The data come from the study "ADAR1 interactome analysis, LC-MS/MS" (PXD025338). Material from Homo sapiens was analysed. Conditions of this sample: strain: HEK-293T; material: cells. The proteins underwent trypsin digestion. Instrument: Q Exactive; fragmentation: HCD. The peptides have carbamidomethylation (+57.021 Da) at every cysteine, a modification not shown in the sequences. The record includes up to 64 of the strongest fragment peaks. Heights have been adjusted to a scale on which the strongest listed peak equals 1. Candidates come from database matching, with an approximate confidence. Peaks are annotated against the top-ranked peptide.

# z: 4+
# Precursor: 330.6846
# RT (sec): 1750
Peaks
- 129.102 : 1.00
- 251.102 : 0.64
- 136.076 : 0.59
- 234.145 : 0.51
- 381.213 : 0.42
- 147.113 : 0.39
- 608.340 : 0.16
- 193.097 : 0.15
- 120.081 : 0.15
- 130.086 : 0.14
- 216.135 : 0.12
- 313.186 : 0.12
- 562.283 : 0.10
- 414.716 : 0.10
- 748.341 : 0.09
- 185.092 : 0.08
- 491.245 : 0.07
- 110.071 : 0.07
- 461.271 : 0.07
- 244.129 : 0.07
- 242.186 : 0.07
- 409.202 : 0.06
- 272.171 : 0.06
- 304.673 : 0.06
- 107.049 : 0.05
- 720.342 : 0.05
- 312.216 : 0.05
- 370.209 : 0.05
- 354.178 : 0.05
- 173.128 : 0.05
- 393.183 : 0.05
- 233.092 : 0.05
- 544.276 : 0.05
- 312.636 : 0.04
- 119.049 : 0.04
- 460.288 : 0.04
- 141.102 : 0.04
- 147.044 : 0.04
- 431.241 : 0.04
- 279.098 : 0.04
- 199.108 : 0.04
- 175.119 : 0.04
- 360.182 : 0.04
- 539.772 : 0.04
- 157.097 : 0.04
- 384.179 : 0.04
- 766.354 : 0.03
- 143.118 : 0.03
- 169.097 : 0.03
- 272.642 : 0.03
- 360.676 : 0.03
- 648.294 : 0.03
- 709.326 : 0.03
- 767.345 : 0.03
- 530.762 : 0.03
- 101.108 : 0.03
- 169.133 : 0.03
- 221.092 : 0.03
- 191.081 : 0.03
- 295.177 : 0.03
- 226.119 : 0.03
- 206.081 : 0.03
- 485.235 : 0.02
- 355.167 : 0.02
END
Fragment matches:
  147.113 y_1
  234.145 y_2
  485.235 y_5
  648.294 y_6
  393.183 y_7^2+
  491.245 y_9^2+
  539.772 y_10^2+
  360.182 y_10^3+
  242.186 b_2
  129.102 y_1-H2O
  130.086 y_1-NH3
  216.135 y_2-H2O
  313.186 y_3-H2O
  157.097 y_3-H2O^2+
  370.209 y_4-H2O
  767.345 y_7-H2O
  384.179 y_7-H2O^2+
  530.762 y_10-H2O^2+
  431.241 internal-PPVH
  101.108 imm. K
  110.071 imm. H
  136.076 imm. Y
Assignment: LKPPVHYN(-17.03)GPSK
Conf.: medium, 70%
Other contenders: something unlisted - very low, 30%